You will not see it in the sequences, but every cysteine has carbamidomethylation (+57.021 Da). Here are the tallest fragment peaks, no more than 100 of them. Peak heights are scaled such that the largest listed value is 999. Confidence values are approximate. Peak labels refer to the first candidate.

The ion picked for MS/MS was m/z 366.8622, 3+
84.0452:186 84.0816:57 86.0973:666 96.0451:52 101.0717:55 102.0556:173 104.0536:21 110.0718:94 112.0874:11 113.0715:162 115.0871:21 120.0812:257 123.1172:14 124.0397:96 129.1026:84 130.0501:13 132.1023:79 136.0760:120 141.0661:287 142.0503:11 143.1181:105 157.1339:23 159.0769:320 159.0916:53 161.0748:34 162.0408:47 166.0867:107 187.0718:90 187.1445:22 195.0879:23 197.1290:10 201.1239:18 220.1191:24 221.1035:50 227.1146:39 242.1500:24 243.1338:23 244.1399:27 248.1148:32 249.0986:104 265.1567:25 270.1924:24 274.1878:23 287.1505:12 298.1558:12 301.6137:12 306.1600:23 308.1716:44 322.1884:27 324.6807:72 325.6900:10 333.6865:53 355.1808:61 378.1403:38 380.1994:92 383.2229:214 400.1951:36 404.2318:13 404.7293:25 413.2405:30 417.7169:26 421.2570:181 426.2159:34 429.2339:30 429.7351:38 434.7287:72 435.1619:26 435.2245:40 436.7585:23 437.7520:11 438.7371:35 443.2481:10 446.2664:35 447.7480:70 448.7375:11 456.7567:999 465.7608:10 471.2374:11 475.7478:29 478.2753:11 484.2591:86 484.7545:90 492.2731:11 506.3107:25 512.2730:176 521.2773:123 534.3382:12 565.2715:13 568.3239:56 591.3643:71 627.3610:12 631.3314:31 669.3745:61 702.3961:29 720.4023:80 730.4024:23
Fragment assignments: 84.0452 = immonium E-H2O; 102.0556 = immonium E; 112.0874 = immonium R-NH3; 120.0812 = immonium F; 159.0769 = a(2); 166.0867 = y(1); 187.0718 = b(2); 265.1567 = y(2); 404.2318 = y(3)-NH3; 404.7293 = y(6)-NH3 2+; 413.2405 = y(6) 2+; 417.7169 = b(7) 2+; 421.2570 = y(3); 447.7480 = y(7)-H2O 2+; 456.7567 = y(7) 2+; 512.2730 = y(8)-H2O 2+; 521.2773 = y(8) 2+; 568.3239 = y(4); 669.3745 = y(5)
Best hit: GESRTFRVF
Match confidence: secure, 99%
PTMs: none
Share of listed intensity explained: 41%
Cleavages seen: 8 of 8
Order not shown by the fragments: none

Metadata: Origin (species): Homo sapiens. Fragment ions were generated by HCD.